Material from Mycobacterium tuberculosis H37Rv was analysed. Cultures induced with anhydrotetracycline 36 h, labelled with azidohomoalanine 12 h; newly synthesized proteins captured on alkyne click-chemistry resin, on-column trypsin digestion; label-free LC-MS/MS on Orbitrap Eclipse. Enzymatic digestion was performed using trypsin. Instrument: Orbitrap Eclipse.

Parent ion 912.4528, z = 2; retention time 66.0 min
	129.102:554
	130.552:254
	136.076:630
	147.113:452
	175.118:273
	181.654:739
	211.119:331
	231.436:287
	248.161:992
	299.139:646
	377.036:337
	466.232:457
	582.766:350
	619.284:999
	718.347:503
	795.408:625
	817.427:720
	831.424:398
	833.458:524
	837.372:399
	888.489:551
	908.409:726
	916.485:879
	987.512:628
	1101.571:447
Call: AREFDVVVAGGQESMTK
Confidence: high
Elemental formula: C77H126N22O27S
Calculated mass: 1822.8883 Da
Precursor error: +1.5 ppm
Share of listed intensity explained: 63%
Bonds covered: 9 of 16
Protein: Probable acetyl-CoA acetyltransferase (fadA4, P9WG69)
Precursor neutral mass: 1822.891 Da
Residues whose order the peaks leave open: A1-D5, Q12-E13, S14-M15
Interpreted peaks: 619.284: b(5), 248.161: y(2), 916.485: b(8), 908.409: y(9), 817.427: b(7), 987.512: b(9), 129.102: y(1)-H2O, 888.489: a(8), 718.347: b(6), 466.232: y(4), 147.113: y(1), 1101.571: b(11), 837.372: y(8), 211.119: b(2)-NH3